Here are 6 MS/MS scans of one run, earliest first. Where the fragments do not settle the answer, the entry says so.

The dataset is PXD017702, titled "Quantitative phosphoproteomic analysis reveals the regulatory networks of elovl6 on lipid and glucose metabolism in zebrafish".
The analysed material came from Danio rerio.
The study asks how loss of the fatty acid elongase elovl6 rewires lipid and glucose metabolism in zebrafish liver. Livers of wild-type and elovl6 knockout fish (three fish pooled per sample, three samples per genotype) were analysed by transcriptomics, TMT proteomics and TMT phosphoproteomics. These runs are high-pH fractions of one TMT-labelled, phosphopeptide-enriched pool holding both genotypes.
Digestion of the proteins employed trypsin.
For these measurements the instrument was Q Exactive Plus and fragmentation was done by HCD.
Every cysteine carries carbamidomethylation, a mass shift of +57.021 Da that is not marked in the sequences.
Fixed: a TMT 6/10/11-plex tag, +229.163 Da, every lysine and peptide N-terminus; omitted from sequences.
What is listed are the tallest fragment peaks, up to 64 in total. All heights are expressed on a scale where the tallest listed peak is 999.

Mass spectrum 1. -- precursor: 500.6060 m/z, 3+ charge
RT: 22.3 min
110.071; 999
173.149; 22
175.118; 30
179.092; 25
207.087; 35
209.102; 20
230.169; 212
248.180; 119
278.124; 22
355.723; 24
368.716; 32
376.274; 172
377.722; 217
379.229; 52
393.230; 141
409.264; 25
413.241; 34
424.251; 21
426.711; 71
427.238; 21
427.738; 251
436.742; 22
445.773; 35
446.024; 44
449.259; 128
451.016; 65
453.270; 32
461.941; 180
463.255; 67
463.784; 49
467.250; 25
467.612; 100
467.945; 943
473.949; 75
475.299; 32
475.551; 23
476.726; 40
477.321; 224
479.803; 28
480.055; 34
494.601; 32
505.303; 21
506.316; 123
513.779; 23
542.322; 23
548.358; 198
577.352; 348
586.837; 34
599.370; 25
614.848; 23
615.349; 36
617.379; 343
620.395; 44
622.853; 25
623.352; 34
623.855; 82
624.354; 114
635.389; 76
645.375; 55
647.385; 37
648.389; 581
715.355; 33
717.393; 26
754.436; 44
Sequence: YLAAHS[Phospho]ATK
Reliability: firm
Mods: phosphorylation on S6 | Precursor error: +0.7 ppm | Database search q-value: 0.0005 | Residues the ladder does not order: none
Interpreted peaks:
* 110.07 = immonium H
* 467.95 = prec-H3PO4^3
* 648.39 = b4
* 577.35 = b3
* 617.38 = y4-H3PO4
* 427.74 = b6-H3PO4^2
* 477.32 = y2
* 377.72 = y5-H3PO4^2
* 230.17 = intact tag
* 548.36 = y3
* 376.27 = y1
* 393.23 = b1
* 506.32 = b2
* 426.71 = y5^2
* 463.26 = b7-H3PO4^2
* 620.40 = a4
* 754.44 = y5-H3PO4
* 476.73 = b6^2
* 413.24 = y6-H3PO4^2
* 715.36 = y4
* 494.60 = prec-H2O^3
* 513.78 = b8-H3PO4^2
* 505.30 = y8-H3PO4^2
* 209.10 = internal-AH

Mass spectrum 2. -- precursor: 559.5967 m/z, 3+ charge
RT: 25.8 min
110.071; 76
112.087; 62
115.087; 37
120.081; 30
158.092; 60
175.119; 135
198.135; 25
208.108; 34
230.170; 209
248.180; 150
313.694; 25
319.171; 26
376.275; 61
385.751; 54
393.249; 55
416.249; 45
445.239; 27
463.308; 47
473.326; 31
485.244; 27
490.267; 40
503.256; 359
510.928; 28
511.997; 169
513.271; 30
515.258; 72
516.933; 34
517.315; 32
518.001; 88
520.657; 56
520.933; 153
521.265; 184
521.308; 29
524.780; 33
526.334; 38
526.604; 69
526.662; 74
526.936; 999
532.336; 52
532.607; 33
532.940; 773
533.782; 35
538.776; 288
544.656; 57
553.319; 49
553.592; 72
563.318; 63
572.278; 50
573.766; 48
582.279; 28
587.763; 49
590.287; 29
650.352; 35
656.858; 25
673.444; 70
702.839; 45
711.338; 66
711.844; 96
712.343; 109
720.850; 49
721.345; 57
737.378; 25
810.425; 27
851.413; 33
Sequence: WFSSNRS[Phospho]PSGSR
Reliability: firm
Mods: phosphorylation on S7 | Precursor error: +0.7 ppm | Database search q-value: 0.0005 | Residues the ladder does not order: R6-S7, P8-S9, G10-S11
Interpreted peaks:
* 526.94 = prec-H3PO4^3
* 503.26 = y5
* 538.78 = b7-H3PO4^2
* 230.17 = intact tag
* 175.12 = y1
* 553.59 = prec-H2O^3
* 563.32 = b2
* 112.09 = immonium R-NH3
* 158.09 = y1-NH3
* 572.28 = y6-H3PO4
* 587.76 = b7^2
* 416.25 = b1
* 702.84 = b11-H3PO4^2
* 650.35 = b3
* 851.41 = b5
* 120.08 = immonium F
* 582.28 = y11-H3PO4^2
* 485.24 = y5-H2O
* 319.17 = y3
* 737.38 = b4

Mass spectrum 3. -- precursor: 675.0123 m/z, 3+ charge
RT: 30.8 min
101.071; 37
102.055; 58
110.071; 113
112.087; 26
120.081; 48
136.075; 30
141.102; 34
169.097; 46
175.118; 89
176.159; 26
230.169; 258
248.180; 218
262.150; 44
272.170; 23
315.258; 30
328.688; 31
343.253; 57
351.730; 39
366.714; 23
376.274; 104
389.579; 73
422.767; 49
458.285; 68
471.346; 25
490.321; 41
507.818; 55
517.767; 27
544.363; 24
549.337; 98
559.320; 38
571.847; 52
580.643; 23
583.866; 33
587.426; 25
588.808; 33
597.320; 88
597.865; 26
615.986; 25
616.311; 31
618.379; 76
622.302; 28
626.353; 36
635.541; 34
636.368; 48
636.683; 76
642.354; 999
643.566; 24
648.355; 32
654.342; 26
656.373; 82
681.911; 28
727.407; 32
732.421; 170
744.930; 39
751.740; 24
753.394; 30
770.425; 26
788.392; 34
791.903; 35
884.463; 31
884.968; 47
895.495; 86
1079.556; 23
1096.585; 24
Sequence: LFQNPPSAAPS[Phospho]RVSSR
Reliability: tentative
Alternative assignments: LFQNPPSAAPSRVS[Phospho]SR (speculative); LFQNPPS[Phospho]AAPSRVSSR (speculative)
Positional isomers that this scan does not fully resolve.
Interpreted peaks for the first candidate:
* 642.35 = prec-H3PO4^3
* 230.17 = intact tag
* 732.42 = b4
* 175.12 = y1
* 597.32 = y12-H3PO4^2
* 618.38 = b3
* 343.25 = b1
* 120.08 = immonium F
* 169.10 = internal-AP
* 262.15 = y2
* 490.32 = b2
* 101.07 = immonium Q
* 791.90 = y15-H3PO4^2
* 788.39 = b12^2
* 141.10 = internal-AP-CO
* 315.26 = a1
* 770.43 = y7-H3PO4
* 112.09 = immonium R-NH3
* 654.34 = y13-H3PO4^2
* 1096.59 = y11-H3PO4

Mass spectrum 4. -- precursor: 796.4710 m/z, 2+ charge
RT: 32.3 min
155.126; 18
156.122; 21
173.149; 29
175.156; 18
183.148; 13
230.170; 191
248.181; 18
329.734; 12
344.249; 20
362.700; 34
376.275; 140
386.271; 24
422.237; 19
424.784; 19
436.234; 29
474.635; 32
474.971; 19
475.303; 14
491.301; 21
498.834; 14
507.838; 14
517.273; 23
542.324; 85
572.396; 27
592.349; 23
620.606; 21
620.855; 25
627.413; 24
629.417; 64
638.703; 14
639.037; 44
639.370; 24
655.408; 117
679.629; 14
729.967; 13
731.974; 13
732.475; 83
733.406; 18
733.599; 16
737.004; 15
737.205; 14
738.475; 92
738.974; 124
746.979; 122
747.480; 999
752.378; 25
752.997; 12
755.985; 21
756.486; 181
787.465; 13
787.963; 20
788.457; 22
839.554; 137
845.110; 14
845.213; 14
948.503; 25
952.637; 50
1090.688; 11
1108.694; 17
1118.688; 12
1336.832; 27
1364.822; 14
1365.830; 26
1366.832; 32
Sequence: RSS[Phospho]LPIGPVK
Reliability: fair
Alternative assignments: RS[Phospho]SLPIGPVK (speculative)
Positional isomers that this scan does not fully resolve.
Interpreted peaks for the first candidate:
* 747.48 = prec-H3PO4^2
* 230.17 = intact tag
* 376.28 = y1
* 839.55 = y6
* 655.41 = b4-H3PO4
* 542.32 = b3-H3PO4
* 629.42 = y4
* 952.64 = y7
* 572.40 = y3
* 386.27 = b1
* 787.96 = prec-NH3^2
* 1108.69 = y9-H3PO4
* 787.47 = prec-H2O^2
* 1118.69 = b9-H3PO4

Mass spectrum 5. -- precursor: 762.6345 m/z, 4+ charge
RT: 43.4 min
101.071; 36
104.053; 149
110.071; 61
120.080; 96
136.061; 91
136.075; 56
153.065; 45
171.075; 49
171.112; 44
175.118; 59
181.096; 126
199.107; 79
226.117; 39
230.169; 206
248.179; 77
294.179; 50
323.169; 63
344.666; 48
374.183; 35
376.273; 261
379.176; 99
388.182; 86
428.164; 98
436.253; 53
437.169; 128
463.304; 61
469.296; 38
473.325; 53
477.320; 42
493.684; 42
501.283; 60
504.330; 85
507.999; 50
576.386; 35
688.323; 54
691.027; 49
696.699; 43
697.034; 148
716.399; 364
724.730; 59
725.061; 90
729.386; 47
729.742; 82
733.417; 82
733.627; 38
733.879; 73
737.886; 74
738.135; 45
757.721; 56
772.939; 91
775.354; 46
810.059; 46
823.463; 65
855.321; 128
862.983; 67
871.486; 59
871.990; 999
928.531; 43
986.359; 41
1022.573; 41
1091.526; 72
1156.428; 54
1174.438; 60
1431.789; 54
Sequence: NM[Oxidation]S[Phospho]QSMSTLPTLPEKDSAISLSR
Reliability: good
Mods: oxidation on M2 and phosphorylation on S3 | Precursor error: -1.1 ppm | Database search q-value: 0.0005 | Residues the ladder does not order: N1-M6, S7-T8, P13-D16, S17-S22
Interpreted peaks:
* 871.99 = y14^2
* 716.40 = y11^2
* 230.17 = intact tag
* 104.05 = immonium M
* 855.32 = b5-H2O
* 181.10 = internal-PT-H2O
* 772.94 = y12^2
* 733.42 = y7
* 199.11 = internal-PT
* 1091.53 = b15-H2O^2
* 862.98 = y14-H2O^2
* 823.46 = y13^2
* 1174.44 = b8-H2O
* 175.12 = y1
* 1431.79 = y11
* 688.32 = b4-H3PO4
* 775.35 = b5-H3PO4
* 738.14 = prec-H3PO4^4
* 171.11 = internal-PT-CO
* 928.53 = y15^2
* 1022.57 = y17^2
* 986.36 = b6-H2O
* 101.07 = immonium Q

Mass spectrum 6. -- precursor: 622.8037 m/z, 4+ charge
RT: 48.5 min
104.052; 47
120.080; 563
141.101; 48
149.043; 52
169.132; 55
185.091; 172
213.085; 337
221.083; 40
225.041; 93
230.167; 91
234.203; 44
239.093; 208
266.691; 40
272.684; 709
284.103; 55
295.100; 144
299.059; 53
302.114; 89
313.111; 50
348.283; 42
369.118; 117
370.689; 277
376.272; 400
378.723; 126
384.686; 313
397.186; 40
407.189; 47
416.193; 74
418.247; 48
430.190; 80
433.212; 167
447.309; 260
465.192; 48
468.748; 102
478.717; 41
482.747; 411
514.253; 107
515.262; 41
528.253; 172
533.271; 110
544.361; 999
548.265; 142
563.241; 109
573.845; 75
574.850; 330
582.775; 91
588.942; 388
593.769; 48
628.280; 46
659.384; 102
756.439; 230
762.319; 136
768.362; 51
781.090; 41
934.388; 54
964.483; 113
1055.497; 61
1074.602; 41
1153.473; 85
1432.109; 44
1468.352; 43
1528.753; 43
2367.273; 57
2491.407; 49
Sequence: TSDCS[Phospho]PPVMSTFLPDPAK
Reliability: firm
Mods: phosphorylation on S5 | Precursor error: +1.0 ppm | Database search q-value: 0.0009 | Residues the ladder does not order: T1-S2, C4-V8, M9-L13
Interpreted peaks:
* 544.36 = y3
* 272.68 = y3^2
* 120.08 = immonium F
* 376.27 = y1
* 213.09 = internal-PD
* 447.31 = y2
* 756.44 = y5
* 185.09 = internal-PD-CO
* 762.32 = b5-H3PO4
* 378.72 = y5^2
* 533.27 = b3
* 659.38 = y4
* 230.17 = intact tag
* 1153.47 = b8
* 1055.50 = b8-H3PO4
* 418.25 = b2
* 104.05 = immonium M
* 515.26 = b3-H2O